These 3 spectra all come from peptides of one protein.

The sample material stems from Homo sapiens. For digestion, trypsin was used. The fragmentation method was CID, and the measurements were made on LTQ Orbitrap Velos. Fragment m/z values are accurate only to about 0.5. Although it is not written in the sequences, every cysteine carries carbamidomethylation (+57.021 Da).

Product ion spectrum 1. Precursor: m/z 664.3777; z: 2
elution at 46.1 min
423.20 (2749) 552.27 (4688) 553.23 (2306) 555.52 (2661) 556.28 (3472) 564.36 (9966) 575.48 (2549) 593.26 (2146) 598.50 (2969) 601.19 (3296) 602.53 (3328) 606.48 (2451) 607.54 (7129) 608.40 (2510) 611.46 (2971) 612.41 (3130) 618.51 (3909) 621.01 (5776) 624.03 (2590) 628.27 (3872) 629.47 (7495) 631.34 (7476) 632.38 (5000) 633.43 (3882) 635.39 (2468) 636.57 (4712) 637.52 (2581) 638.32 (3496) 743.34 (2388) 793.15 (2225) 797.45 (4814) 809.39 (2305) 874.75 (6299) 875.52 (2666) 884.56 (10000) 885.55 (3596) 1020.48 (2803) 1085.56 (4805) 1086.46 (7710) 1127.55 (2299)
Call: SLNESK(+4)IEIER(+6)
P(correct): 99%
Assigned peaks: 423.20 is y3; 552.27 is y4; 553.23 is y4 13C; 555.52 is y9-H2O++; 564.36 is y9++; 621.01 is y10++; 635.39 is a6; 797.45 is y6; 884.56 is y7; 885.55 is y7 13C; 1127.55 is y9

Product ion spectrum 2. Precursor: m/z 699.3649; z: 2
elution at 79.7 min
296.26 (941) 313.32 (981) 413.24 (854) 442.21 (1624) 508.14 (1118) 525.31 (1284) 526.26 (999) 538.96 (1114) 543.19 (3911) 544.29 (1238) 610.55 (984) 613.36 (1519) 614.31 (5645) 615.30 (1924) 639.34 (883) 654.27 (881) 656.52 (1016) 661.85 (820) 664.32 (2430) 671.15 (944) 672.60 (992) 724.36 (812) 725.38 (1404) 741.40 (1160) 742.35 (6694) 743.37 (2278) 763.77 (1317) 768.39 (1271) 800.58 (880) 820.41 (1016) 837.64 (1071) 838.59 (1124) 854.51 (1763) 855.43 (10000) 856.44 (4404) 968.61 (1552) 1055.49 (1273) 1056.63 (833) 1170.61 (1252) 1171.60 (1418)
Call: LNDSILQATEQR(+10)
P(correct): 99%
Assigned peaks: 413.24 is b4-NH3; 442.21 is y3; 525.31 is b5-H2O or y4-H2O; 543.19 is y4 or b5; 614.31 is y5; 615.30 is y5 13C; 639.34 is b6-NH3; 724.36 is y6-H2O; 742.35 is y6; 743.37 is y6 13C; 855.43 is y7; 856.44 is y7 13C; 968.61 is y8; 1055.49 is y9; 1056.63 is y9 13C; 1170.61 is y10

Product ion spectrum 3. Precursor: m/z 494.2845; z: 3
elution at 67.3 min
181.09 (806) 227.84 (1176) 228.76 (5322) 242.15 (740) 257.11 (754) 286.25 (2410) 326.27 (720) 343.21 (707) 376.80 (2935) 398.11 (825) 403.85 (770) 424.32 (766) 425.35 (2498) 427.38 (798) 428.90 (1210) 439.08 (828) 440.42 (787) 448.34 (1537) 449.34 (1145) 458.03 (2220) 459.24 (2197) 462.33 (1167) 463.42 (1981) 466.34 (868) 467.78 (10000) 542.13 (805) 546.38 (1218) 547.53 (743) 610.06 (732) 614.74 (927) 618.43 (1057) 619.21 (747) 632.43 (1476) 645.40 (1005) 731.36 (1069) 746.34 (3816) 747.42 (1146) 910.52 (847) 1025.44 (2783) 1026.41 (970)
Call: NLR(+6)LEYDDLR(+6)R(+6)
P(correct): 99%
Assigned peaks: 181.09 is y1; 228.76 is y3++; 286.25 is y4++; 326.27 is y2-NH3; 343.21 is y2; 398.11 is b6++; 425.35 is y6++; 546.38 is y8++; 618.43 is y9-H2O++; 632.43 is b5; 910.52 is b7; 1025.44 is b8; 1026.41 is b8 13C

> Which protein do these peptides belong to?
Desmoplakin (DSP, P15924).